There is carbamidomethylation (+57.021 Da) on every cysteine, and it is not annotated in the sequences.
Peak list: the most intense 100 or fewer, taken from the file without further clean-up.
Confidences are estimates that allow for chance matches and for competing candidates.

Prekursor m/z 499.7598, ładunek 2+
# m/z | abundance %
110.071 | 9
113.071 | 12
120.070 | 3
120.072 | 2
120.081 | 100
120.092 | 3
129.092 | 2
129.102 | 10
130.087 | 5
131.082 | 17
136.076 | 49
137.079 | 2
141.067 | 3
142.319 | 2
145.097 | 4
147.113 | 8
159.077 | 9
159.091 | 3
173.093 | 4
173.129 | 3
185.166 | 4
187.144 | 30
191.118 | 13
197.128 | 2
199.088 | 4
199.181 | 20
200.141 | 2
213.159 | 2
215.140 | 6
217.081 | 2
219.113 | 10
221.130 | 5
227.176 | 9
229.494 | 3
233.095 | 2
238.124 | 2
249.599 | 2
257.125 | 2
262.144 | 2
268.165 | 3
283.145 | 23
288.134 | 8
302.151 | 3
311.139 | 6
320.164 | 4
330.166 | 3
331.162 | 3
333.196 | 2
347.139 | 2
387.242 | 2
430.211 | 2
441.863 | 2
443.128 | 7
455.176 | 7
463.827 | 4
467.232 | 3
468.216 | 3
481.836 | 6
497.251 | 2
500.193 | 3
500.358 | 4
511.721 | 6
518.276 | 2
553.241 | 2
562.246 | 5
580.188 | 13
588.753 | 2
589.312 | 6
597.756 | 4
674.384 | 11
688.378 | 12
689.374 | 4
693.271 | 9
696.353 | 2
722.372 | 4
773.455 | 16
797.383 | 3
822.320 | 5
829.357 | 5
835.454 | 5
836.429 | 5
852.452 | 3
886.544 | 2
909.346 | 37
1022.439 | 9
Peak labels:
- y1, 147.113
- y2, 333.196
- y4, 518.276
- y5, 589.312
- y6, 688.378
- y7, 835.454
- b2, 311.139
- y1-H2O, 129.102
- y1-NH3, 130.087
- y3-NH3, 430.211
- a2, 283.145
- int(AAN), 257.125
- F immonium, 120.081
- Y immonium, 136.076
- W immonium, 159.091
- Y immonium iso1, 137.079
Assignment: YFVAANWK
Estimated probability: 0.99
Modified residues: none
Precursor error: +2.9 ppm
Explained intensity: 37%
Bond coverage: 6 of 7
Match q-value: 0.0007

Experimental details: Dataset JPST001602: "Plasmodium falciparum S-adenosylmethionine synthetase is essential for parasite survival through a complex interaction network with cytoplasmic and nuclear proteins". The sample: organism: Plasmodium falciparum; strain: NF54; extract: streptavidin pull-down of biotinylated proteins; method: nanoLC-MS/MS Orbitrap Exploris 480 DDA positive mode. Proteins were cut into peptides with trypsin. The peptide ions were fragmented by HCD.